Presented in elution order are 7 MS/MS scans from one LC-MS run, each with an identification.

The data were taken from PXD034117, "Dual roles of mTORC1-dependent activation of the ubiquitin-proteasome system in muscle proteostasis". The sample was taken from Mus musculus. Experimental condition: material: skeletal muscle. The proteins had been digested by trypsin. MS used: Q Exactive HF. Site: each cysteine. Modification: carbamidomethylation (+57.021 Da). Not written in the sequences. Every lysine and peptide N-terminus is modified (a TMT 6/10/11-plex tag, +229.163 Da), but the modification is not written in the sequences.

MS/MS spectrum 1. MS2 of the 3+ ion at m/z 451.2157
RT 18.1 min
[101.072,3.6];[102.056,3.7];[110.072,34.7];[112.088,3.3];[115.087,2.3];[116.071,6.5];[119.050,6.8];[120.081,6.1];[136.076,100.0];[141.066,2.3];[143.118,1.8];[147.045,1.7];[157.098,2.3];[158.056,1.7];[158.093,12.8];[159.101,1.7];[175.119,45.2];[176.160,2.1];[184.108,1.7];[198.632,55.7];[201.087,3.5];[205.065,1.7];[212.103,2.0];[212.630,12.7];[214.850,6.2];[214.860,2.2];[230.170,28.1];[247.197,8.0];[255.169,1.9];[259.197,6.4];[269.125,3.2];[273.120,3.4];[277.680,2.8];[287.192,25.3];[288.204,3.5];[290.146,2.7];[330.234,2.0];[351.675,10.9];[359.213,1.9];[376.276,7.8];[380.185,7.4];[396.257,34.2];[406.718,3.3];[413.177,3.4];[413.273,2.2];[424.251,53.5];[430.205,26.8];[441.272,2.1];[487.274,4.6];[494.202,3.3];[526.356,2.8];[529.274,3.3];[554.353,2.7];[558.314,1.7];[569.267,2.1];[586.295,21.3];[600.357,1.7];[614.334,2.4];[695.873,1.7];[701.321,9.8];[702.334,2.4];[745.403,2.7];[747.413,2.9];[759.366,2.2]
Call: GHYDGVGM(ox)DR, very high, 99%
Share of listed intensity explained: 71%
Measured neutral mass: 1350.625 Da
Residues the ladder does not order: Y3-D4, G7-M8
Peak assignments:
m/z 136.076: immonium Y
m/z 424.251: b2
m/z 175.119: y1
m/z 110.072: immonium H
m/z 396.257: a2
m/z 230.170: tag ion
m/z 430.205: y4-CH4SO
m/z 287.192: b1
m/z 586.295: y6-CH4SO
m/z 158.093: y1-NH3
m/z 212.630: b2++
m/z 351.675: b4++
m/z 701.321: y7-CH4SO
m/z 380.185: b5++
m/z 259.197: a1
m/z 273.120: y2-NH3
m/z 112.088: immonium R-NH3
m/z 529.274: y5-CH4SO
m/z 494.202: y4
m/z 290.146: y2
m/z 157.098: int GV
m/z 759.366: b5
m/z 205.065: int GM(ox)

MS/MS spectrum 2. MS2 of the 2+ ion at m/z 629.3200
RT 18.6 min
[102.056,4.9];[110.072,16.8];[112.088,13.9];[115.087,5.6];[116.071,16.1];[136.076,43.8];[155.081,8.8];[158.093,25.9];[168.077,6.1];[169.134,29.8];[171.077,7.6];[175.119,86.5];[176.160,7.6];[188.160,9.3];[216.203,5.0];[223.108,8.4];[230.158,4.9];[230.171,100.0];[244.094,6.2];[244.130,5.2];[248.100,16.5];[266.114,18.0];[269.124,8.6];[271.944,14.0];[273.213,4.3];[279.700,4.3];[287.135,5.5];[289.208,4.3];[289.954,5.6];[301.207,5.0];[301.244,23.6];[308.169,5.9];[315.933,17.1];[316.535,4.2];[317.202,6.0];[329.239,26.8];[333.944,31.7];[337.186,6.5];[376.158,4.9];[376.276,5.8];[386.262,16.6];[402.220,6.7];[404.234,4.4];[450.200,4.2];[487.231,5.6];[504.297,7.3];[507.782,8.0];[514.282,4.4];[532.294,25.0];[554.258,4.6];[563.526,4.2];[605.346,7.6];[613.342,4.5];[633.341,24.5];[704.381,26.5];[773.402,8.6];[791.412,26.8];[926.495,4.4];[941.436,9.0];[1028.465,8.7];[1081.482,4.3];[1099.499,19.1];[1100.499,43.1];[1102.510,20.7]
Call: SSQTASYER, very high, 99%
Share of listed intensity explained: 48%
Measured neutral mass: 1256.625 Da
Residues the ladder does not order: Y7-E8
Peak assignments:
m/z 230.171: tag ion
m/z 175.119: y1
m/z 136.076: immonium Y
m/z 791.412: b6
m/z 704.381: b5
m/z 158.093: y1-NH3
m/z 532.294: b3
m/z 633.341: b4
m/z 112.088: immonium R-NH3
m/z 941.436: y8
m/z 773.402: b6-H2O
m/z 605.346: a4
m/z 504.297: a3
m/z 317.202: b1
m/z 287.135: y2-NH3
m/z 102.056: immonium E
m/z 554.258: y4
m/z 514.282: b3-H2O
m/z 404.234: b2
m/z 289.208: a1
m/z 450.200: y3-NH3

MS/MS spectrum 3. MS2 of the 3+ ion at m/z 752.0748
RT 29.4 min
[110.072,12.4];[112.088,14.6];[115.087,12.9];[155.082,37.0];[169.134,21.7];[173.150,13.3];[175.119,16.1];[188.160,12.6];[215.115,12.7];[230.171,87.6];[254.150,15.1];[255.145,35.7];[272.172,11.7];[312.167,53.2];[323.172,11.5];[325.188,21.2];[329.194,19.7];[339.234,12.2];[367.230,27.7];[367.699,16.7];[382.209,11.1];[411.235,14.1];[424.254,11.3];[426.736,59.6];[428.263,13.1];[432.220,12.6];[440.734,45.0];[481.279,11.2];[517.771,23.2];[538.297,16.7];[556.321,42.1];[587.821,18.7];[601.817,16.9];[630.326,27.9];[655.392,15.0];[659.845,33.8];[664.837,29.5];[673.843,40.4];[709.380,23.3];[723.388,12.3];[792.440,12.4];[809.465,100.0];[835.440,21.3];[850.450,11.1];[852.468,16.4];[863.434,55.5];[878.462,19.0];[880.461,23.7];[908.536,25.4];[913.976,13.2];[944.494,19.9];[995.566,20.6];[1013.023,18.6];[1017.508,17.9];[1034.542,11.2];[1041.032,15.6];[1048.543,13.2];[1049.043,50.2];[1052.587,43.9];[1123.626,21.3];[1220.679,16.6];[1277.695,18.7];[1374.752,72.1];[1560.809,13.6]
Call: HGNRGEPGPAGSVGPVGAVGPR, very high, 99%
Share of listed intensity explained: 78%
Measured neutral mass: 2253.203 Da
Residues the ladder does not order: G5-E6, G14-P15
Peak assignments:
m/z 809.465: y9
m/z 230.171: tag ion
m/z 1374.752: y16
m/z 863.434: b6-NH3
m/z 312.167: y3-NH3
m/z 440.734: b6++
m/z 1052.587: y12
m/z 556.321: y6
m/z 673.843: b12++
m/z 155.082: int PG
m/z 255.145: y2-NH3
m/z 664.837: b12-H2O++
m/z 630.326: b11++
m/z 367.230: b1
m/z 908.536: y10
m/z 880.461: b6
m/z 517.771: b8++
m/z 1123.626: y13
m/z 325.188: int PVGA
m/z 995.566: y11
m/z 944.494: y21++
m/z 329.194: y3
m/z 878.462: b17++
m/z 1277.695: y15
m/z 1017.508: b8-NH3
m/z 601.817: b10++
m/z 538.297: b3
m/z 367.699: b5-NH3++
m/z 1220.679: y14
m/z 852.468: a6
m/z 175.119: y1
m/z 254.150: int VGP
m/z 655.392: y7
m/z 112.088: immonium R-NH3
m/z 411.235: y4-NH3
m/z 1560.809: y18
m/z 913.976: b18++
m/z 428.263: y4
m/z 432.220: b6-NH3++
m/z 110.072: immonium H
m/z 792.440: y9-NH3
m/z 339.234: a1
m/z 272.172: y2
m/z 323.172: int PGPA
m/z 424.254: b2
m/z 1034.542: b8
m/z 481.279: int PVGAVG
m/z 850.450: y19-NH3++

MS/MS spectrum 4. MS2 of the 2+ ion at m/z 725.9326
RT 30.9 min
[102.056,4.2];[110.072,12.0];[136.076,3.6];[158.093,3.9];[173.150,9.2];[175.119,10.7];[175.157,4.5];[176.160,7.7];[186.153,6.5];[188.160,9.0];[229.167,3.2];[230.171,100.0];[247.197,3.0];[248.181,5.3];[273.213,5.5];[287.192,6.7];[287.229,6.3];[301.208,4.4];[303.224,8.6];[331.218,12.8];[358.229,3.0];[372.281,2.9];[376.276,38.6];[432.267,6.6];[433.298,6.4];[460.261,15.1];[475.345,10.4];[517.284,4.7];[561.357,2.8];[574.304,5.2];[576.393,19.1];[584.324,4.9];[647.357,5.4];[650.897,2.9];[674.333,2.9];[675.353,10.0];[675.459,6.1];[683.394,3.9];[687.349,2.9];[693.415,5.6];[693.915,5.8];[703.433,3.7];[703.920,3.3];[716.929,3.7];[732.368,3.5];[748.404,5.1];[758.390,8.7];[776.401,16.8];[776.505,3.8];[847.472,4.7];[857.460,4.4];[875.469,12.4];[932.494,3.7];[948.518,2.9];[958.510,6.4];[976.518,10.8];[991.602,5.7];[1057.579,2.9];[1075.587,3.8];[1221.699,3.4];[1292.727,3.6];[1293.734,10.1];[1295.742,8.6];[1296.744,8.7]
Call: TEGGTTVTVK, very high, 99%
Share of listed intensity explained: 64%
Measured neutral mass: 1449.851 Da
Residues the ladder does not order: none
Peak assignments:
m/z 230.171: tag ion
m/z 376.276: y1
m/z 576.393: y3
m/z 776.401: b6
m/z 460.261: b2
m/z 331.218: b1
m/z 875.469: b7
m/z 976.518: b8
m/z 475.345: y2
m/z 675.353: b5
m/z 758.390: b6-H2O
m/z 303.224: a1
m/z 432.267: a2
m/z 958.510: b8-H2O
m/z 675.459: y4
m/z 991.602: y8
m/z 647.357: a5
m/z 574.304: b4
m/z 748.404: a6
m/z 517.284: b3
m/z 847.472: a7
m/z 857.460: b7-H2O
m/z 102.056: immonium E
m/z 776.505: y5
m/z 1075.587: b9
m/z 716.929: precursor-H2O++
m/z 1057.579: b9-H2O
m/z 948.518: a8

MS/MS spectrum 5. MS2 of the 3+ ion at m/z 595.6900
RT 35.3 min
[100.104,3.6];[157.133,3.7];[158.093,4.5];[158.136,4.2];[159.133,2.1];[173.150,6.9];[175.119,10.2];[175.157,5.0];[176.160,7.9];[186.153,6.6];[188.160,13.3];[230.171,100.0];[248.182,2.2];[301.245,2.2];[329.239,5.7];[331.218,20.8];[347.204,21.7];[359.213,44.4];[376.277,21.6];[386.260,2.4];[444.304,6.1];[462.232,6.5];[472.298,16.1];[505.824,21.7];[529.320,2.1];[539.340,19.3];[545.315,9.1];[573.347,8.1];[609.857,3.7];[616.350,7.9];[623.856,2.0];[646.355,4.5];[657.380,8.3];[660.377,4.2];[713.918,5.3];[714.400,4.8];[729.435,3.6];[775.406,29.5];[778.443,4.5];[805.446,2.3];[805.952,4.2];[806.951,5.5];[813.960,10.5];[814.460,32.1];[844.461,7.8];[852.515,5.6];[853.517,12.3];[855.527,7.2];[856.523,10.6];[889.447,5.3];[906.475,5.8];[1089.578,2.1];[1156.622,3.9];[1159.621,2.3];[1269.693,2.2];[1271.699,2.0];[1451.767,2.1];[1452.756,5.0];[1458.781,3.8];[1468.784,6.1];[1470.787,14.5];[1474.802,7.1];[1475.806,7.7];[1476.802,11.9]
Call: ELTSDNKYK, high, 90%
Share of listed intensity explained: 49%
Measured neutral mass: 1784.048 Da
Residues the ladder does not order: none
Peak assignments:
m/z 230.171: tag ion
m/z 359.213: b1
m/z 775.406: b5
m/z 505.824: y4++
m/z 376.277: y1
m/z 331.218: a1
m/z 539.340: y2
m/z 472.298: b2
m/z 657.380: y7++
m/z 573.347: b3
m/z 444.304: a2
m/z 713.918: y8++
m/z 889.447: b6
m/z 660.377: b4
m/z 623.856: b7++

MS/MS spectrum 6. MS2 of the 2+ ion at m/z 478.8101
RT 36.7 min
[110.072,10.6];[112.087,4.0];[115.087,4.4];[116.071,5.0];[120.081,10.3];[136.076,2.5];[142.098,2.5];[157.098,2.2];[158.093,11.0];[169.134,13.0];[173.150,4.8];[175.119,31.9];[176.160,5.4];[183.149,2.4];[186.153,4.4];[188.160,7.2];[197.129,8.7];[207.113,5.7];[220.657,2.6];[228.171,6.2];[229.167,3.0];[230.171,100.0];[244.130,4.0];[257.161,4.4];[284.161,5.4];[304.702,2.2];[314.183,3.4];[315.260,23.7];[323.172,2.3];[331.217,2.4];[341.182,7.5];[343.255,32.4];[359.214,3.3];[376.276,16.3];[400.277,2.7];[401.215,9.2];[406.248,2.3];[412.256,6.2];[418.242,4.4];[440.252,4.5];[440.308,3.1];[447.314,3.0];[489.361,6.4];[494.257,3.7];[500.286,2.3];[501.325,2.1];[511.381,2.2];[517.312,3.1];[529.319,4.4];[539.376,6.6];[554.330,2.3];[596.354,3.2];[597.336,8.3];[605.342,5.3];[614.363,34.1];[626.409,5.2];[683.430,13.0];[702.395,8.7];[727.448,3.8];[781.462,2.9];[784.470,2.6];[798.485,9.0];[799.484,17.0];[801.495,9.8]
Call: LPVSGVR, very high, 99%
Share of listed intensity explained: 60%
Measured neutral mass: 955.606 Da
Residues the ladder does not order: none
Peak assignments:
m/z 230.171: tag ion
m/z 614.363: y6
m/z 343.255: b1
m/z 175.119: y1
m/z 315.260: a1
m/z 683.430: b5
m/z 158.093: y1-NH3
m/z 401.215: y4-NH3
m/z 597.336: y6-NH3
m/z 341.182: int PVSG
m/z 539.376: b3
m/z 284.161: int PVS
m/z 626.409: b4
m/z 440.252: int PVSGV
m/z 418.242: y4
m/z 257.161: y2-NH3
m/z 112.087: immonium R-NH3
m/z 244.130: int VSG
m/z 314.183: y3-NH3
m/z 596.354: y6-H2O
m/z 440.308: b2
m/z 517.312: y5
m/z 500.286: y5-NH3
m/z 511.381: a3

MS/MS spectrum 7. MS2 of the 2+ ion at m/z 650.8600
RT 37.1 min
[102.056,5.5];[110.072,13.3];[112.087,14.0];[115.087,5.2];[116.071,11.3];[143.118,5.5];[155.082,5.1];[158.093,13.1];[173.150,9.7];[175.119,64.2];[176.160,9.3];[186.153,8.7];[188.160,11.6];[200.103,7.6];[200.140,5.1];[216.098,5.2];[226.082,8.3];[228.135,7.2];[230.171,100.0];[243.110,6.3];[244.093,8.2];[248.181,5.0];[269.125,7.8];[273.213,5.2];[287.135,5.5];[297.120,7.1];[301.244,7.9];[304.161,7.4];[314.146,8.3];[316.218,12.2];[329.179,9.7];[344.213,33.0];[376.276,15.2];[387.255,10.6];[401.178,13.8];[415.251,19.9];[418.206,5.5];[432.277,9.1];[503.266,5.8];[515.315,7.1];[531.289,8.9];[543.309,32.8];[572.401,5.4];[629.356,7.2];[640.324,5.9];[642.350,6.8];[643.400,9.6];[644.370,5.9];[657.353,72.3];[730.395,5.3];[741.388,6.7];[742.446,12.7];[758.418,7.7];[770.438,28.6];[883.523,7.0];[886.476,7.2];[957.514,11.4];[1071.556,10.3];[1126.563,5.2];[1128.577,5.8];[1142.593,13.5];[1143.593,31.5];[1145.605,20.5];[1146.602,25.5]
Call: NAQNLLNER, high, 90%
Share of listed intensity explained: 67%
Measured neutral mass: 1299.705 Da
Residues the ladder does not order: none
Peak assignments:
m/z 230.171: tag ion
m/z 657.353: b4
m/z 175.119: y1
m/z 344.213: b1
m/z 543.309: b3
m/z 770.438: b5
m/z 415.251: b2
m/z 112.087: immonium R-NH3
m/z 401.178: y3-NH3
m/z 158.093: y1-NH3
m/z 742.446: a5
m/z 316.218: a1
m/z 957.514: y8
m/z 387.255: a2
m/z 531.289: y4
m/z 314.146: int AQN
m/z 226.082: int NE-H2O
m/z 244.093: int NE
m/z 758.418: y6
m/z 200.103: int AQ
m/z 304.161: y2
m/z 629.356: a4
m/z 886.476: y7
m/z 228.135: int NL
m/z 515.315: a3
m/z 883.523: b6
m/z 642.350: precursor-NH3++
m/z 741.388: y6-NH3
m/z 243.110: int QN
m/z 644.370: y5
m/z 640.324: b4-NH3
m/z 287.135: y2-NH3
m/z 418.206: y3
m/z 102.056: immonium E
m/z 216.098: int NE-CO
m/z 200.140: int NL-CO